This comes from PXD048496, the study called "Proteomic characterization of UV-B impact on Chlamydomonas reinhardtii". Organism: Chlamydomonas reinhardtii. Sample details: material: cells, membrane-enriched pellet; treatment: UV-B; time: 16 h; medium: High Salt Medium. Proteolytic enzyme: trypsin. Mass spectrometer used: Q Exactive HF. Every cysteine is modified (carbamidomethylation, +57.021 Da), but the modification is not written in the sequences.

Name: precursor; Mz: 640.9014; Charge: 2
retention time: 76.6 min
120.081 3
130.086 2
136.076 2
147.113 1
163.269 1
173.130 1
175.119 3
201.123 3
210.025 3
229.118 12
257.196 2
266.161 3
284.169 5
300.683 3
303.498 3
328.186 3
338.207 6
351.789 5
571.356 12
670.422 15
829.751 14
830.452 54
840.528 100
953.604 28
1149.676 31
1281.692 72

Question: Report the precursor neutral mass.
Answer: Using (m/z − 1.00728) × 2, the mass is 1279.788 Da.

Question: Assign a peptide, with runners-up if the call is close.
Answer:
#1 VEVLGLVPSIVR (confident, 99%)

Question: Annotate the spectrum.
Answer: 175.119: y1; 201.123: a2; 229.118: b2; 328.186: b3; 571.356: y5; 670.422: y6; 840.528: y8; 953.604: y9

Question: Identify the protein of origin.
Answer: AMP-dependent synthetase/ligase domain-containing protein (CHLRE_17g726700v5, A0A2K3CQN8), residues 475 to 486.

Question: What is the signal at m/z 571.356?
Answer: At m/z 571.356 the ion is y5, which denotes the last 5 residues (PSIVR), charge 1+.

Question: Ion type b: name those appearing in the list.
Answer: b2 and b3.

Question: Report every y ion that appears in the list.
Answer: y1, y5, y6, y8 and y9.